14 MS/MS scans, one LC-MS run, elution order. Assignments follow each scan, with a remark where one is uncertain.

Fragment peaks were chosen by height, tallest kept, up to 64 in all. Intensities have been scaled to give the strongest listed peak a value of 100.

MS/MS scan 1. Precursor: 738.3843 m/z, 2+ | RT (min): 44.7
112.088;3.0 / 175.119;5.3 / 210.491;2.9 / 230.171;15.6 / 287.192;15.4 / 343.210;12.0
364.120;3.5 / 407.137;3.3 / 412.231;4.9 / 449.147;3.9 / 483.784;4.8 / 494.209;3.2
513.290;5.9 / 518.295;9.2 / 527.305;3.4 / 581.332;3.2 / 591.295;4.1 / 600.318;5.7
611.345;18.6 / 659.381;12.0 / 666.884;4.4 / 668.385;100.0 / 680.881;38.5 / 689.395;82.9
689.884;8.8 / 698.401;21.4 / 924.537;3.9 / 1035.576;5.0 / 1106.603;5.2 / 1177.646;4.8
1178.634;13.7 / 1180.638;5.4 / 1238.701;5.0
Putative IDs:
#1 [+229.1629]-GPESPLRS[+79.9663]PAR: 99%
Peak labels: {"175.12": "y(1)+", "343.21": "y(3)+", "287.19": "b(1)+", "513.29": "b(3)+", "600.32": "b(4)+", "483.78": "b(7)++", "412.23": "y(4)-H3PO4+", "1035.58": "b(8)-H3PO4+", "518.30": "b(8)-H3PO4++", "689.40": "prec-H3PO4++", "112.09": "R-NH3 immonium", "230.17": "intact tag"}

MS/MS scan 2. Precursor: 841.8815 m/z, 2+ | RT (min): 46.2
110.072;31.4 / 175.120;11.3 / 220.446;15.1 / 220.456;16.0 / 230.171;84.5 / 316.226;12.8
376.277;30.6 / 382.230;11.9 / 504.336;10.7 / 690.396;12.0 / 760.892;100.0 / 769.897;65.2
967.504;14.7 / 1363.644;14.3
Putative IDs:
#1 [+229.1629]-M[+15.9949]S[+79.9663]GDYNGEQK[+229.1629]: 85%
#2 something else: 15%
Peak labels: {"376.28": "y(1)+", "504.34": "y(2)+", "690.40": "y(4)+", "967.50": "y(6)+", "230.17": "intact tag"}

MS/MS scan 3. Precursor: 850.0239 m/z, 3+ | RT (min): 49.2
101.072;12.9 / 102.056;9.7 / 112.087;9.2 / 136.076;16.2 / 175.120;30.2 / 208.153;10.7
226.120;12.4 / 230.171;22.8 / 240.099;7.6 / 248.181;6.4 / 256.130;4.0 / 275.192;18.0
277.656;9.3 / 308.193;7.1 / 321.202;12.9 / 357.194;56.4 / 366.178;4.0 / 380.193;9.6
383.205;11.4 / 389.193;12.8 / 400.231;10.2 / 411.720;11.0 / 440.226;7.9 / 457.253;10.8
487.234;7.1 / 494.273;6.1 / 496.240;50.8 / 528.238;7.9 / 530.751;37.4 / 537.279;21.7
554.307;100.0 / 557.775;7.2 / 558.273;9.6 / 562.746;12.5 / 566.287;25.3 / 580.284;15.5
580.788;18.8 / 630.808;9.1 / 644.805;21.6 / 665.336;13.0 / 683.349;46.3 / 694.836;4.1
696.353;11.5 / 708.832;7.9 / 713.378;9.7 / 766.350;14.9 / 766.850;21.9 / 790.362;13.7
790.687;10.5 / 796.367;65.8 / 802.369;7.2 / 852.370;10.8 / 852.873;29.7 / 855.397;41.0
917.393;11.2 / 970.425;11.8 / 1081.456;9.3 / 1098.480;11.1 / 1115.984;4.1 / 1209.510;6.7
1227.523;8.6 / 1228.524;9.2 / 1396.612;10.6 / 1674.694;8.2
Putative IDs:
#1 [+229.1629]-M[+15.9949]REDYDS[+79.9663]VEQDGDEPGPQR: 98%
Peak labels: {"175.12": "y(1)+", "400.23": "y(3)+", "457.25": "y(4)+", "554.31": "y(5)+", "277.66": "y(5)++", "683.35": "y(6)+", "855.40": "y(8)+", "970.43": "y(9)+", "1098.48": "y(10)+", "1227.52": "y(11)+", "389.19": "b(4)++", "528.24": "b(6)++", "383.21": "y(3)-NH3+", "440.23": "y(4)-NH3+", "537.28": "y(5)-NH3+", "665.34": "y(6)-H2O+", "1081.46": "y(10)-NH3+", "1209.51": "y(11)-H2O+", "713.38": "b(4)-CH4SO+", "562.75": "b(7)-H3PO4++", "380.19": "int. PGPQ", "101.07": "Q immonium", "102.06": "E immonium", "112.09": "R-NH3 immonium", "136.08": "Y immonium", "230.17": "intact tag", "1228.52": "y(11)+ M+1"}

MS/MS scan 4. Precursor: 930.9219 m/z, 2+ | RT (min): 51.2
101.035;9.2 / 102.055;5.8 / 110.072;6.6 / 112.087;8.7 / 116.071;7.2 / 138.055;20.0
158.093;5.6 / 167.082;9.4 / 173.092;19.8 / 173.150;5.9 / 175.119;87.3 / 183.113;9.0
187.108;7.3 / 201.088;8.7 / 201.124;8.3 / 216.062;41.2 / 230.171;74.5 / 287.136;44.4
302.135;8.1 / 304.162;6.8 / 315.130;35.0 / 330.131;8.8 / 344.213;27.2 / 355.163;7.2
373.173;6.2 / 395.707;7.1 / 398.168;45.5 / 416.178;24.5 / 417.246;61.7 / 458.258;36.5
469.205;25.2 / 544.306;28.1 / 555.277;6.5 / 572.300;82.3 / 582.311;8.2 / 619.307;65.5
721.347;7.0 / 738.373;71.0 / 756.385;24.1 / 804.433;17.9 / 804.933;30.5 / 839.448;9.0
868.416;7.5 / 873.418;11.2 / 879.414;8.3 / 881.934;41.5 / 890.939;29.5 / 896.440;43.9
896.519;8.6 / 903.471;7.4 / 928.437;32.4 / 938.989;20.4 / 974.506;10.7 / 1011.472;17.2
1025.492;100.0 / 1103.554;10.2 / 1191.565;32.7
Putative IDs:
#1 [+229.1629]-NNNPS[+79.9663]PPPDSDLER: 99%
Peak labels: {"175.12": "y(1)+", "304.16": "y(2)+", "417.25": "y(3)+", "619.31": "y(5)+", "928.44": "y(8)+", "1025.49": "y(9)+", "344.21": "b(1)+", "458.26": "b(2)+", "572.30": "b(3)+", "158.09": "y(1)-NH3+", "287.14": "y(2)-NH3+", "1191.57": "y(11)-H3PO4+", "555.28": "b(3)-NH3+", "738.37": "b(5)-H3PO4+", "544.31": "a(3)+", "881.93": "prec-H3PO4++", "102.06": "E immonium", "112.09": "R-NH3 immonium", "230.17": "intact tag"}

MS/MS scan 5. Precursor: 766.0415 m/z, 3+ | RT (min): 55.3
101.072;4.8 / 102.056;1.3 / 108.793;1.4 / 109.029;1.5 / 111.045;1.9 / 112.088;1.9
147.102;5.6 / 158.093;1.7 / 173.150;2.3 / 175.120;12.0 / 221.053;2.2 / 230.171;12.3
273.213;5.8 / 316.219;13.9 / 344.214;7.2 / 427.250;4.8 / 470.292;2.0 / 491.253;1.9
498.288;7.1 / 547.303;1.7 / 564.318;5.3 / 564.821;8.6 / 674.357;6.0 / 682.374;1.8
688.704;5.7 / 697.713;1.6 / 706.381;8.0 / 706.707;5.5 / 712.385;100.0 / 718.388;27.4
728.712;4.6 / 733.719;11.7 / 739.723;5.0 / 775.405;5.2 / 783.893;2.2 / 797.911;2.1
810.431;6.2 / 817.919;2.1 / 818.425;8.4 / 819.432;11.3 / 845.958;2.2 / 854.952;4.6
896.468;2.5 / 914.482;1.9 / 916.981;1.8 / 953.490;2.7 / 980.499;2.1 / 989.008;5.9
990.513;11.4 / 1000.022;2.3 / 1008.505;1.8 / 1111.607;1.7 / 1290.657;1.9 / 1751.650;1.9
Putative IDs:
#1 [+229.1629]-NM[+15.9949]APSQQS[+79.9663]PVRTASVNQR: 65%
#2 [+229.1629]-NM[+15.9949]APS[+79.9663]QQSPVRTASVNQR: 25%
Same sequence; the site is what is uncertain.
Peak labels for the first candidate: {"175.12": "y(1)+", "674.36": "y(6)+", "775.41": "y(7)+", "564.32": "y(10)++", "344.21": "b(1)+", "491.25": "b(2)+", "158.09": "y(1)-NH3+", "914.48": "y(8)-NH3+", "427.25": "b(2)-CH4SO+", "498.29": "b(3)-CH4SO+", "682.37": "b(5)-CH4SO+", "810.43": "b(6)-CH4SO+", "316.22": "a(1)+", "101.07": "Q immonium", "112.09": "R-NH3 immonium", "230.17": "intact tag"}

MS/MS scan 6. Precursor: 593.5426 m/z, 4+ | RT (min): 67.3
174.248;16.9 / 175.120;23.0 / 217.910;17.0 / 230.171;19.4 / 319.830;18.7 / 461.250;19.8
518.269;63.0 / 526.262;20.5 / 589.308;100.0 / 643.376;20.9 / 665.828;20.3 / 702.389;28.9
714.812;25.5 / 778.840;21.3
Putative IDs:
#1 [+229.1629]-SRTS[+79.9663]VQTEDDQLIAGQSAR: 30%
#2 [+229.1629]-S[+79.9663]RTSVQTEDDQLIAGQSAR: 25%
#3 [+229.1629]-SRT[+79.9663]SVQTEDDQLIAGQSAR: 20%
#4 [+229.1629]-SRTSVQT[+79.9663]EDDQLIAGQSAR: 15%
Same sequence; the site is what is uncertain.
Peak labels for the first candidate: {"175.12": "y(1)+", "461.25": "y(4)+", "518.27": "y(5)+", "589.31": "y(6)+", "702.39": "y(7)+", "714.81": "b(10)++", "778.84": "b(11)++", "643.38": "b(4)-H3PO4+", "526.26": "b(7)-H2O++", "665.83": "b(10)-H3PO4++", "230.17": "intact tag"}

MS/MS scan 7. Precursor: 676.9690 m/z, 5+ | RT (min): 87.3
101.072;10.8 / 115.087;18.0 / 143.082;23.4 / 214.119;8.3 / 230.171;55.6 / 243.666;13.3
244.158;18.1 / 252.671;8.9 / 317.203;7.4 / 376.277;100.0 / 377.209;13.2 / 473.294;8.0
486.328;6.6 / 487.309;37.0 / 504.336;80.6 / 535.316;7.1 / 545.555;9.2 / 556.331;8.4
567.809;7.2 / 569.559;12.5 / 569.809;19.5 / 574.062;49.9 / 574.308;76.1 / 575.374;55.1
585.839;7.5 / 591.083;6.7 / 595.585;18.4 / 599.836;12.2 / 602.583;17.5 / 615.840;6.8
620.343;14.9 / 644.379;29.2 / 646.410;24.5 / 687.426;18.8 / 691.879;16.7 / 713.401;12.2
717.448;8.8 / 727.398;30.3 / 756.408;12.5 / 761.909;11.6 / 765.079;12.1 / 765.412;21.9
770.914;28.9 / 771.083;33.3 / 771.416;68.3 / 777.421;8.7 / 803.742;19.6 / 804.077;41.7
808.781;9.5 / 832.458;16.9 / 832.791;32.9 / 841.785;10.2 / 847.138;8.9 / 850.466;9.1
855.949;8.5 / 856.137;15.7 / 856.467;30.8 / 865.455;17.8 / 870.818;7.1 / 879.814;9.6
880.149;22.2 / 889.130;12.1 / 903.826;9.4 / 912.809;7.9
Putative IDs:
#1 [+229.1629]-SIGSLPEREPSASTS[+79.9663]QK[+229.1629]DLAAAAAQK[+229.1629]: 45%
#2 [+229.1629]-SIGSLPEREPSAS[+79.9663]TSQK[+229.1629]DLAAAAAQK[+229.1629]: 30%
#3 [+229.1629]-SIGSLPEREPSAST[+79.9663]SQK[+229.1629]DLAAAAAQK[+229.1629]: 20%
Same sequence; the site is what is uncertain.
Peak labels for the first candidate: {"376.28": "y(1)+", "504.34": "y(2)+", "252.67": "y(2)++", "575.37": "y(3)+", "646.41": "y(4)+", "717.45": "y(5)+", "317.20": "b(1)+", "487.31": "b(3)+", "687.43": "b(5)+", "535.32": "b(8)++", "599.84": "b(9)++", "691.88": "b(11)++", "727.40": "b(12)++", "770.91": "b(13)++", "803.74": "b(18)+++", "486.33": "y(2)-H2O+", "244.16": "y(2)-NH3++", "556.33": "b(4)-H2O+", "761.91": "b(13)-H2O++", "855.95": "b(15)-H3PO4++", "115.09": "int. AA-CO", "143.08": "int. AA", "214.12": "int. AAA", "473.29": "int. K[+229.1629]D", "101.07": "Q immonium", "230.17": "intact tag", "804.08": "b(18)+++ M+1"}

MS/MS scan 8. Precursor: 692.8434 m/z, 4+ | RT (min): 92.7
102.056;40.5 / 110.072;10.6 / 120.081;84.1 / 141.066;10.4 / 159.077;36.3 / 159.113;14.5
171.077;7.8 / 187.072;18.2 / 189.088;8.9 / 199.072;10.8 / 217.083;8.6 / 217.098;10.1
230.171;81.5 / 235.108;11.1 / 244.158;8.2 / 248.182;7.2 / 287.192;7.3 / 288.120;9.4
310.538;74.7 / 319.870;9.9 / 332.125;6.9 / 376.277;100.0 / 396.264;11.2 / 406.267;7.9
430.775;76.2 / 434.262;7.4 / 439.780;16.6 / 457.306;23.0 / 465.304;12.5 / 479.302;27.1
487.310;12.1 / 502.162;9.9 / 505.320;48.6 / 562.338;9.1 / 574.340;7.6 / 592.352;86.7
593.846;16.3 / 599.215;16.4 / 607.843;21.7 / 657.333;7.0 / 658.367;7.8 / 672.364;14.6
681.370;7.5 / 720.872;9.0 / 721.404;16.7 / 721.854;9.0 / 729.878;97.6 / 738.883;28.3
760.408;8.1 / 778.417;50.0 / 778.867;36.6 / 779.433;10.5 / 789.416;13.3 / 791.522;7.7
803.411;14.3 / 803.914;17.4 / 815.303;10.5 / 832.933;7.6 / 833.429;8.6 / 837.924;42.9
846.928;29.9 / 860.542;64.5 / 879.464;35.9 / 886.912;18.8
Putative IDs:
#1 [+229.1629]-GFK[+229.1629]S[+79.9663]PPC[+57.0215]EDFSVTGESEK[+229.1629]: 99%
Peak labels: {"376.28": "y(1)+", "505.32": "y(2)+", "592.35": "y(3)+", "778.42": "y(5)+", "879.46": "y(6)+", "287.19": "b(1)+", "434.26": "b(2)+", "791.52": "b(3)+", "396.26": "b(3)++", "778.87": "b(9)++", "487.31": "y(2)-H2O+", "244.16": "y(2)-H2O++", "574.34": "y(3)-H2O+", "760.41": "y(5)-H2O+", "860.54": "b(4)-H3PO4+", "430.78": "b(4)-H3PO4++", "479.30": "b(5)-H3PO4++", "607.84": "b(7)-H3PO4++", "672.36": "b(8)-H3PO4++", "729.88": "b(9)-H3PO4++", "803.41": "b(10)-H3PO4++", "846.93": "b(11)-H3PO4++", "886.91": "b(11)-H2O++", "406.27": "a(2)+", "141.07": "int. TG-H2O", "159.08": "int. TG", "187.07": "int. GE", "189.09": "int. ES-CO", "199.07": "int. ES-H2O", "217.08": "int. ES", "217.10": "int. FS-H2O", "235.11": "int. FS", "288.12": "int. TGE", "502.16": "int. PC[+57.0215]ED", "599.22": "int. PPC[+57.0215]ED", "102.06": "E immonium", "120.08": "F immonium", "230.17": "intact tag", "803.91": "b(10)-H3PO4++ M+1"}

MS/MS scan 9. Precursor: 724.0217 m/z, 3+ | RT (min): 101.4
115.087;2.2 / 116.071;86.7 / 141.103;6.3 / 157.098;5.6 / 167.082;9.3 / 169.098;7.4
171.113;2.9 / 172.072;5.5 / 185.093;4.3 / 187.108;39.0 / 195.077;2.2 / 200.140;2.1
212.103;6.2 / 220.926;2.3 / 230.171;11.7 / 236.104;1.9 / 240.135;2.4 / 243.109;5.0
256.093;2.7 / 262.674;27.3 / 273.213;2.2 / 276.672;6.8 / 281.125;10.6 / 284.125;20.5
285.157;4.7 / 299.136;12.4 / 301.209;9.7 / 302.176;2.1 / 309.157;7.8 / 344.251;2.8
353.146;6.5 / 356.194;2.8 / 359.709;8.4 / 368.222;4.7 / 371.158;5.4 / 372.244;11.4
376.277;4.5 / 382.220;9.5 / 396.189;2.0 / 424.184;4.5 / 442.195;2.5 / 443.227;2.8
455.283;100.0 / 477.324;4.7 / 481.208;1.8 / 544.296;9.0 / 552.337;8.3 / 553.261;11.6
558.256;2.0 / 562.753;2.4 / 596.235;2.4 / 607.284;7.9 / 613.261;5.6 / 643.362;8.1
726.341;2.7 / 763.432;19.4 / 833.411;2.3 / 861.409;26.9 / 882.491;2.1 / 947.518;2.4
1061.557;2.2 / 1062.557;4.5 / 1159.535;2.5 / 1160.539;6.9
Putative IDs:
#1 [+229.1629]-AAT[+79.9663]PPNPSNPADSAGNLVAP: 90%
Peak labels: {"116.07": "y(1)+", "187.11": "y(2)+", "301.21": "b(1)+", "372.24": "b(2)+", "553.26": "b(3)+", "861.41": "b(6)+", "1159.54": "b(9)+", "169.10": "y(2)-H2O+", "455.28": "b(3)-H3PO4+", "552.34": "b(4)-H3PO4+", "763.43": "b(6)-H3PO4+", "947.52": "b(8)-H3PO4+", "1061.56": "b(9)-H3PO4+", "273.21": "a(1)+", "344.25": "a(2)+", "833.41": "a(6)+", "157.10": "int. PS-CO", "167.08": "int. PS-H2O", "171.11": "int. VA", "172.07": "int. GN", "185.09": "int. PS", "212.10": "int. PN", "243.11": "int. AGN", "281.13": "int. NPS-H2O", "284.13": "int. PAD", "285.16": "int. GNL", "299.14": "int. NPS", "309.16": "int. PPN", "356.19": "int. AGNL", "371.16": "int. PADS", "396.19": "int. PNPS", "442.20": "int. PADSA", "607.28": "int. PPNPSN", "230.17": "intact tag"}

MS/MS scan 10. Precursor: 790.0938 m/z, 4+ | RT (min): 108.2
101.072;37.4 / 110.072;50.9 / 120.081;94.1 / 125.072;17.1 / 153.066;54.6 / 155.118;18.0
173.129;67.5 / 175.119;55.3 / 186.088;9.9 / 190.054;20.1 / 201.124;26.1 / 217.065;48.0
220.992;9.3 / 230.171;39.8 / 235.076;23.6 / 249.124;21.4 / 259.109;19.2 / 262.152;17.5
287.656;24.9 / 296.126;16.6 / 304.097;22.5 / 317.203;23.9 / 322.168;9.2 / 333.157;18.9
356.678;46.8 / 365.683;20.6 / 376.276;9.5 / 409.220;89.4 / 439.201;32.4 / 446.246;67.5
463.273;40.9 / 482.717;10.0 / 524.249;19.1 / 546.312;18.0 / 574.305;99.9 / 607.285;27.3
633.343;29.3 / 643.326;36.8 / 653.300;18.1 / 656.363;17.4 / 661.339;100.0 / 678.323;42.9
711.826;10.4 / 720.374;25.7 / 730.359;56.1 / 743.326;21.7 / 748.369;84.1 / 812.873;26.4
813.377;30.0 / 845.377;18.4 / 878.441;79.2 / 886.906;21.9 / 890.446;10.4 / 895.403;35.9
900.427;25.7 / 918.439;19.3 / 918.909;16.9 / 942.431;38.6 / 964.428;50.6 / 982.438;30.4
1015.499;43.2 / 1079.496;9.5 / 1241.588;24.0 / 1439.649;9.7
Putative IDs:
#1 [+229.1629]-SEQSSM[+15.9949]SIEFGQES[+79.9663]PEHSLAM[+15.9949]DFSR: 95%
Peak labels: {"175.12": "y(1)+", "262.15": "y(2)+", "409.22": "y(3)+", "524.25": "y(4)+", "942.43": "y(8)+", "1079.50": "y(9)+", "653.30": "y(11)++", "317.20": "b(1)+", "446.25": "b(2)+", "574.31": "b(3)+", "661.34": "b(4)+", "748.37": "b(5)+", "895.40": "b(6)+", "982.44": "b(7)+", "607.29": "y(5)-CH4SO+", "678.32": "y(6)-CH4SO+", "878.44": "y(8)-CH4SO+", "1015.50": "y(9)-CH4SO+", "1241.59": "y(11)-CH4SO+", "643.33": "b(4)-H2O+", "730.36": "b(5)-H2O+", "918.44": "b(7)-CH4SO+", "964.43": "b(7)-H2O+", "546.31": "a(3)+", "633.34": "a(4)+", "720.37": "a(5)+", "173.13": "int. SI-CO", "186.09": "int. GQ", "201.12": "int. SI", "217.07": "int. SM[+15.9949]-H2O", "235.08": "int. SM[+15.9949]", "333.16": "int. FGQ", "101.07": "Q immonium", "110.07": "H immonium", "120.08": "F immonium", "230.17": "intact tag"}

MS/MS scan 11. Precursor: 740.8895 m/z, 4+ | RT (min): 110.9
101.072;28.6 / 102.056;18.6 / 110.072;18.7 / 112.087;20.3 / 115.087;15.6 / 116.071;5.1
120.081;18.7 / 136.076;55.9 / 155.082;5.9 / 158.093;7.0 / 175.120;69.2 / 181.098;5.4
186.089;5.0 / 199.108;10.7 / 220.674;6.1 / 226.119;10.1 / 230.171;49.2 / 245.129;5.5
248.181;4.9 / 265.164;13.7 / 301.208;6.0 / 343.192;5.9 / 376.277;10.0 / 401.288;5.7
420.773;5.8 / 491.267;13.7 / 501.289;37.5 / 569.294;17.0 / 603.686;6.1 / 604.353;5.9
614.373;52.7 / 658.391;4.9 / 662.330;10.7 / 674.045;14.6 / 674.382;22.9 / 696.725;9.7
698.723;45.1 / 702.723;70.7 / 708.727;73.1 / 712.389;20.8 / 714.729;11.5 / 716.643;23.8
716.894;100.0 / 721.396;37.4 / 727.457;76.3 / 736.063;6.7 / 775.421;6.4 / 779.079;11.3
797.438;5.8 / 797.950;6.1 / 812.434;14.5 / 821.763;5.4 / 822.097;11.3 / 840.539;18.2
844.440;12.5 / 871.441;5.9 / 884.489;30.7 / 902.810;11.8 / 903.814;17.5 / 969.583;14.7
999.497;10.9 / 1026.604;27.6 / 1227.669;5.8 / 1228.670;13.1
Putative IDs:
#1 [+229.1629]-SSSLGNS[+79.9663]PDRGPLRPFVPEQELLR: 90%
Peak labels: {"175.12": "y(1)+", "401.29": "y(3)+", "658.39": "y(5)+", "884.49": "y(7)+", "1227.67": "y(10)+", "491.27": "b(3)+", "604.35": "b(4)+", "775.42": "b(6)+", "158.09": "y(1)-NH3+", "844.44": "b(7)-H3PO4+", "101.07": "Q immonium", "102.06": "E immonium", "112.09": "R-NH3 immonium", "120.08": "F immonium", "230.17": "intact tag"}

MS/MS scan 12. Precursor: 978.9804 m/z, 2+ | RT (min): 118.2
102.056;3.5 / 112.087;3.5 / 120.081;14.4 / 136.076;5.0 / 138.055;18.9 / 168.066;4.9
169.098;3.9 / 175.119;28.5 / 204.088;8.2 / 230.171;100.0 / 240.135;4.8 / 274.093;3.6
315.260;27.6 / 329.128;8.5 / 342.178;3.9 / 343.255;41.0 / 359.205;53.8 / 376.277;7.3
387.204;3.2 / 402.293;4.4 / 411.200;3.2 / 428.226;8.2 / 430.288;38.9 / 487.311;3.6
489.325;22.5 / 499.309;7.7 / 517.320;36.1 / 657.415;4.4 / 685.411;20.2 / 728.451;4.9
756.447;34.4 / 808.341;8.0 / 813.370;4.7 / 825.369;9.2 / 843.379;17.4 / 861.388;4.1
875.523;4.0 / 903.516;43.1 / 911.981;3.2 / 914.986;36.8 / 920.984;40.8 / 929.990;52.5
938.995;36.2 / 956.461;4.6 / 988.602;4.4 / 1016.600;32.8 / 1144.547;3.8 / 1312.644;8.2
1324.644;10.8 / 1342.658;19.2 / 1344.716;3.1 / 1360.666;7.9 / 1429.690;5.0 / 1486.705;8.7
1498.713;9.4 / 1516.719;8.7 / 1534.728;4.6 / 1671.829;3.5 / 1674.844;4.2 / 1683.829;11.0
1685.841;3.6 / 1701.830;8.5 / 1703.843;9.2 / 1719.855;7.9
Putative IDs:
#1 [+229.1629]-LSSPAAFLPAC[+57.0215]SS[+79.9663]PSR: 95%
Peak labels: {"175.12": "y(1)+", "359.21": "y(3)+", "343.26": "b(1)+", "430.29": "b(2)+", "517.32": "b(3)+", "685.41": "b(5)+", "756.45": "b(6)+", "903.52": "b(7)+", "1016.60": "b(8)+", "1344.72": "b(11)+", "342.18": "y(3)-NH3+", "428.23": "y(4)-H3PO4+", "843.38": "y(8)-H3PO4+", "956.46": "y(9)-H3PO4+", "1342.66": "y(13)-H3PO4+", "1429.69": "y(14)-H3PO4+", "1516.72": "y(15)-H3PO4+", "499.31": "b(3)-H2O+", "315.26": "a(1)+", "402.29": "a(2)+", "489.33": "a(3)+", "657.42": "a(5)+", "728.45": "a(6)+", "875.52": "a(7)+", "988.60": "a(8)+", "929.99": "prec-H3PO4++", "169.10": "int. PA", "240.14": "int. PAA", "329.13": "int. PAC[+57.0215]", "387.20": "int. PAAF", "112.09": "R-NH3 immonium", "120.08": "F immonium", "230.17": "intact tag"}

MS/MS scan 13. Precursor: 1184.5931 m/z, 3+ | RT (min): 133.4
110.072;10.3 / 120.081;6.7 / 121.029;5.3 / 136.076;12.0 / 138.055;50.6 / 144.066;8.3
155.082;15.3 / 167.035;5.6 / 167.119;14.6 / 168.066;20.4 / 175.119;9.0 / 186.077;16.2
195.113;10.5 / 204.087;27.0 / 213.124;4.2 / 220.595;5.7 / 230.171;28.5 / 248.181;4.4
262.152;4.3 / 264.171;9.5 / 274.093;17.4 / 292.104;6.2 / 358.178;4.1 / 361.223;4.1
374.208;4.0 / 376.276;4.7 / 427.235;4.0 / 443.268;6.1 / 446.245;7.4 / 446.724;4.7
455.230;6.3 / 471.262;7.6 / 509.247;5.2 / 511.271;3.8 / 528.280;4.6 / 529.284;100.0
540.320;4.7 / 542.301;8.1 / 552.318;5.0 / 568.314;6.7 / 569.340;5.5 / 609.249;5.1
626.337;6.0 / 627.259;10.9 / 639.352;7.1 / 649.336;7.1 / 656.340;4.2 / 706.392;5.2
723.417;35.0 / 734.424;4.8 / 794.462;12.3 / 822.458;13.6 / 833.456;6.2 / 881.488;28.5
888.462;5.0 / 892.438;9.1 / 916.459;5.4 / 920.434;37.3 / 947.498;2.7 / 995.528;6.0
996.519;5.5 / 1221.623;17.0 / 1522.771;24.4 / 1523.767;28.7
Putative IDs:
#1 [+229.1629]-SET[+79.9663]PPVPPPPPYLANYPGFPENGTPGPPISR: 85%
#2 [+229.1629]-S[+79.9663]ETPPVPPPPPYLANYPGFPENGTPGPPISR: 5%
Same sequence; the site is what is uncertain.
Peak labels for the first candidate: {"175.12": "y(1)+", "262.15": "y(2)+", "569.34": "y(5)+", "723.42": "y(7)+", "881.49": "y(9)+", "995.53": "y(10)+", "1221.62": "y(12)+", "1522.77": "y(15)+", "446.25": "b(2)+", "627.26": "b(3)+", "920.43": "b(6)+", "552.32": "y(5)-NH3+", "706.39": "y(7)-NH3+", "529.28": "b(3)-H3PO4+", "609.25": "b(3)-H2O+", "626.34": "b(4)-H3PO4+", "822.46": "b(6)-H3PO4+", "892.44": "a(6)+", "155.08": "int. PG", "167.12": "int. PP-CO", "195.11": "int. PP", "358.18": "int. PPY", "374.21": "int. PYL", "455.23": "int. PPPY", "471.26": "int. PPYL", "542.30": "int. PPYLA", "568.31": "int. PPPYL", "639.35": "int. PPPYLA", "649.34": "int. PPPPPY", "656.34": "int. PPYLAN", "120.08": "F immonium", "136.08": "Y immonium", "230.17": "intact tag", "1523.77": "y(15)+ M+1"}

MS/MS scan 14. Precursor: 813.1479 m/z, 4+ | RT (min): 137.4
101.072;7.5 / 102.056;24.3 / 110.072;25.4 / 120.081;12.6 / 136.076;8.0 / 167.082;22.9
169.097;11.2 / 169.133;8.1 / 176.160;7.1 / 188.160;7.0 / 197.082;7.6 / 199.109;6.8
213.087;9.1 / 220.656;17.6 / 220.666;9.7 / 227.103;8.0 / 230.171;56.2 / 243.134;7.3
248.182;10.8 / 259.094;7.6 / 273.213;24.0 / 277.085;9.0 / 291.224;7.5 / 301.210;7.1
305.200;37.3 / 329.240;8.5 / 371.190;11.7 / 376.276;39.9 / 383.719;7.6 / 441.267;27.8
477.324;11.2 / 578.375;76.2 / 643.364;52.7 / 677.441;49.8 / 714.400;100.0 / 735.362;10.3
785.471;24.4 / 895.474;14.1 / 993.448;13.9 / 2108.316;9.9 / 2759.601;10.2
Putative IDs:
#1 [+229.1629]-AAS[+79.9663]PVEELLTM[+15.9949]EDEGNSDM[+15.9949]LVVTTK[+229.1629]: 90%
Peak labels: {"376.28": "y(1)+", "477.32": "y(2)+", "578.38": "y(3)+", "677.44": "y(4)+", "301.21": "b(1)+", "735.36": "b(5)+", "993.45": "b(7)+", "441.27": "b(3)-H3PO4+", "895.47": "b(7)-H3PO4+", "273.21": "a(1)+", "102.06": "E immonium", "230.17": "intact tag"}

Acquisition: The analysed material came from Mus musculus. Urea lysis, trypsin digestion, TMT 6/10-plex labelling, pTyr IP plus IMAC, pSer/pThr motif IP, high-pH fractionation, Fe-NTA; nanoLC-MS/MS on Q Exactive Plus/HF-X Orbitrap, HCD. Sample conditions: method: TMT labelled, phosphopeptide enrichment, LC-MS/MS. Proteins were subjected to digestion with trypsin. Peptides were fragmented with HCD.